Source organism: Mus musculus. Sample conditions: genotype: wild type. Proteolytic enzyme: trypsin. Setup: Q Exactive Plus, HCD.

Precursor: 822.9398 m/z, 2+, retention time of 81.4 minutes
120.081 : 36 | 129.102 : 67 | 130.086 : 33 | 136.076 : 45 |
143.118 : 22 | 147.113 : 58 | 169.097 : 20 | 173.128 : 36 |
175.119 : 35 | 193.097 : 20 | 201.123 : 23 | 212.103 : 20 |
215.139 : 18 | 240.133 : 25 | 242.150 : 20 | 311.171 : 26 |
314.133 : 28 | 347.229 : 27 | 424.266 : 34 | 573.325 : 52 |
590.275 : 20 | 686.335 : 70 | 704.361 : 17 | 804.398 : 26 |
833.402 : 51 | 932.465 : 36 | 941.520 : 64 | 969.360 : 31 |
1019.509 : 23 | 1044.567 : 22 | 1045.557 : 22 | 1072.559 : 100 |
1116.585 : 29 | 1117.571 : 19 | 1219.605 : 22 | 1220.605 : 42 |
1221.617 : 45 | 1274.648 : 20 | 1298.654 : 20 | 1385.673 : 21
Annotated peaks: y1 147.113, y3 347.229, y5 573.325, y6 704.361, y7 833.402, y11 1221.617, b3 424.266, b8 941.520, b9 1072.559, b11 1298.654, b12 1385.673, y1-H2O 129.102, y1-NH3 130.086, a1 143.118, a9 1044.567, int(SL-CO) 173.128, int(SL) 201.123, int(PES) 314.133
Peptide: (+57.02)-LPRPPPPEMPESLK, probability 65%
Precursor neutral mass: 1643.865 Da